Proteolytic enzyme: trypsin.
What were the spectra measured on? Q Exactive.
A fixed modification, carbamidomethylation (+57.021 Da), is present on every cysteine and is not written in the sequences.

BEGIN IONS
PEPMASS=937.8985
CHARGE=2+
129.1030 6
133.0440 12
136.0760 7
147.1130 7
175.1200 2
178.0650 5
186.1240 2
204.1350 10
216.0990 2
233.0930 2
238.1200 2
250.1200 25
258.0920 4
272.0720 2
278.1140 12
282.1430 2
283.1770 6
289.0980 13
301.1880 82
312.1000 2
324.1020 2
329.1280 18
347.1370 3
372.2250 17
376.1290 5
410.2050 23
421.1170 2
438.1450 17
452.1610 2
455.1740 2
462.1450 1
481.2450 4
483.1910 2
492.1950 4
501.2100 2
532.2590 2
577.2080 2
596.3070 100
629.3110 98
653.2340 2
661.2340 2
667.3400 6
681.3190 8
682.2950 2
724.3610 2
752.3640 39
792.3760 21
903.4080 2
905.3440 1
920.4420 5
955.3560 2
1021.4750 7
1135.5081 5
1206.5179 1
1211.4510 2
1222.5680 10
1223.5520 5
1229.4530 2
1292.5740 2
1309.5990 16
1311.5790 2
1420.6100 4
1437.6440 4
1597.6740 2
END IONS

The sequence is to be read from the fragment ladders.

The precursor at m/z 937.8985, charge 2+, has a neutral mass of 1873.782 Da.

y ladder, read from the C-terminal end, beginning with water plus a proton (19.018):
y1 147.1130: +128.0952 = K
y2 204.1350: +57.0220 = G
y3 301.1880: +97.0530 = P
y4 372.2250: +71.0370 = A
y5 532.2590: +160.0340 = C(+57.02)
y6 629.3110: +97.0520 = P
y7 792.3760: +163.0650 = Y
y8 920.4420: +128.0660 = Q
y9 1021.4750: +101.0330 = T
y10 1135.5081: +114.0331 = N
y 1437.6440: +302.1359 = a stretch that the mass alone does not identify
y 1597.6740: +160.0300 = C(+57.02)
From: last y ion; to: whole peptide (MH+); difference: 277.12 = tentatively N + Y, order unknown

Here is the b series, read from the N-terminus and starting from a proton (1.007):
b2 278.1140: +277.1067 = tentatively N + Y, order unknown
b3 438.1450: +160.0310 = C(+57.02)
b5 653.2340: +215.0890 = tentatively N + T, or Q + S, order unknown
b 955.3560: +302.1220 = a stretch that the mass alone does not identify

Across the two ladders, b 653.2340 to the complement of y 1135.5081: 87.05 = S

So far the sequence reads [gap 277.1067]C[gap 215.0890]SNTQYPCAPGK, with masses in place of the unread parts.

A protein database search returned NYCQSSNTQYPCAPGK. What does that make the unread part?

277.1067 = NY (calculated 277.106)
215.0890 = QS (calculated 215.091)
The whole peptide comes to 1873.772 Da, against 1873.782 measured.

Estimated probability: 99%
Peak annotations:
  147.1130 y1
  204.1350 y2
  301.1880 y3
  372.2250 y4
  532.2590 y5
  629.3110 y6
  792.3760 y7
  920.4420 y8
  1021.4750 y9
  1135.5081 y10
  1222.5680 y11
  1309.5990 y12
  1437.6440 y13
  1597.6740 y14
  278.1140 b2
  438.1450 b3
  653.2340 b5
  955.3560 b8
  129.1030 y1-H2O
  186.1240 y2-H2O
  283.1770 y3-H2O
  903.4080 y8-NH3
  1292.5740 y12-NH3
  1420.6100 y13-NH3
  421.1170 b3-NH3
  1229.4530 b10-NH3
  250.1200 a2
  216.0990 internal QS
  258.0920 internal PC
  289.0980 internal CQ
  324.1020 internal YC
  329.1280 internal PCA
  376.1290 internal CQS
  452.1610 internal YCQ
  492.1950 internal YPCA
  133.0440 imm(C(cam))
  136.0760 imm(Y)